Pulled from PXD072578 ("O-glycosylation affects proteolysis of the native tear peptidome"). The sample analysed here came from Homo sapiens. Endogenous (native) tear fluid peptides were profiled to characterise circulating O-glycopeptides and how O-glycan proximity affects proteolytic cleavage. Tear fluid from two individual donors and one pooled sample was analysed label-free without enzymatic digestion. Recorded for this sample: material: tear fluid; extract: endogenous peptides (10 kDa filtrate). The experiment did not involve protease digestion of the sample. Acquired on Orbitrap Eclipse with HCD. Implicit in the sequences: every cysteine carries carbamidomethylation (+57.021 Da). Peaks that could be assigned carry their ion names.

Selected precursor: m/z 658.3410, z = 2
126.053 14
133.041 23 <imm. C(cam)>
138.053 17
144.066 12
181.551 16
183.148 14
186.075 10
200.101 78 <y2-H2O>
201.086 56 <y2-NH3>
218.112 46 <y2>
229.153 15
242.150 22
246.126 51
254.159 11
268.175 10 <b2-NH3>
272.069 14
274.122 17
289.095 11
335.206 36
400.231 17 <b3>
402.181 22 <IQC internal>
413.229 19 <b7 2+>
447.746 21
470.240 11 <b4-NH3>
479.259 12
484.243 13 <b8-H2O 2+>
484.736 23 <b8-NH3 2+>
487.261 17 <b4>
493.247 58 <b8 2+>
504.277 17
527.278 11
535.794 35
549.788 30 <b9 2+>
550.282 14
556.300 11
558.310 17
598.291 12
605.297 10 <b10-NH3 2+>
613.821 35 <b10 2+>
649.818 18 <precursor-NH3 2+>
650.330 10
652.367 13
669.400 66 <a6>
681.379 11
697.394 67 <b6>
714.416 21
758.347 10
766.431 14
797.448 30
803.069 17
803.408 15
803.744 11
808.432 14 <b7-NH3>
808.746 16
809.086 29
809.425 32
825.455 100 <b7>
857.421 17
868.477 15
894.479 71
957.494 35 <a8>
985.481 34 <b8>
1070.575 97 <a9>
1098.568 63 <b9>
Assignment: KRDSPIQCIQA (confidence 99%)
PTMs: only the fixed ones | Elemental formula: C54H94N18O18S | Monoisotopic mass: 1314.6714 Da | Bonds covered: 7 of 10 | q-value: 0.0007 | From protein: Lactotransferrin (LTF, P02788) | Location: 57-67 | Measured neutral mass: 1314.667 Da | Order not fixed by the main ion series: K1-D3, P5-I6